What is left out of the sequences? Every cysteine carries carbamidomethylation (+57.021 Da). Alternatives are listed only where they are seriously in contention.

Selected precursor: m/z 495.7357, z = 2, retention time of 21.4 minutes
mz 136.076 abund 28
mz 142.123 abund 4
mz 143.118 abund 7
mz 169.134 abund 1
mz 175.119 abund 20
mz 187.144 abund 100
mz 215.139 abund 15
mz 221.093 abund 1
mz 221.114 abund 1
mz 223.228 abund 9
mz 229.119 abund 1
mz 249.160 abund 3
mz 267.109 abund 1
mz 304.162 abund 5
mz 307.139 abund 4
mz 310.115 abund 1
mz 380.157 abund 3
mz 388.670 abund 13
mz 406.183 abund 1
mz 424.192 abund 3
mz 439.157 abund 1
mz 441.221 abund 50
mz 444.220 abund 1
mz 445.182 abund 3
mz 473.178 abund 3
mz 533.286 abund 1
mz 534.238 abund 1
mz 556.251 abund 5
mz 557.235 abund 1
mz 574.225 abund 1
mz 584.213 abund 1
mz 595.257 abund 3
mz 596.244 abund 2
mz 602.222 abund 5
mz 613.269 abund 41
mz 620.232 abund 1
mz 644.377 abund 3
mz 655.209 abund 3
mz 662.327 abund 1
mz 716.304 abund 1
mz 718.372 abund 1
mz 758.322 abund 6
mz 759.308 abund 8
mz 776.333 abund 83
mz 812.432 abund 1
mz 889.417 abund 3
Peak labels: 175.119 (y1 +R), 304.162 (y2 +E), 441.221 (y3 +H), 556.251 (y4 +D), 613.269 (y5 +G), 307.139 (y5^2), 776.333 (y6 +Y), 388.670 (y6^2), 889.417 (y7 +L), 215.139 (b2 +TL), 424.192 (y3-NH3), 595.257 (y5-H2O), 596.244 (y5-NH3), 758.322 (y6-H2O), 759.308 (y6-NH3), 380.157 (y6-NH3^2), 187.144 (a2), 221.093 (int(YG)), 267.109 (int(HE)), 310.115 (int(GDH)), 439.157 (int(GDHE)), 473.178 (int(YGDH)), 136.076 (imm. Y)
Shortlist:
1) TLYGDHER	99%
Formula: C42H63N13O15; Calculated monoisotopic mass: 989.4567 Da; Error: +0.2 ppm; Matched intensity: 88%; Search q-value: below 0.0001; From protein: acetate--CoA ligase (KK1_043678, A0A151QY83); Protein positions: 582-589; Organism: Cajanus cajan

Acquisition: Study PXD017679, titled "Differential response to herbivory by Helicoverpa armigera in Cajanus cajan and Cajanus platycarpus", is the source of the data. Species sampled: Cajanus cajan. Cleaved with trypsin. Data acquired on Q Exactive HF.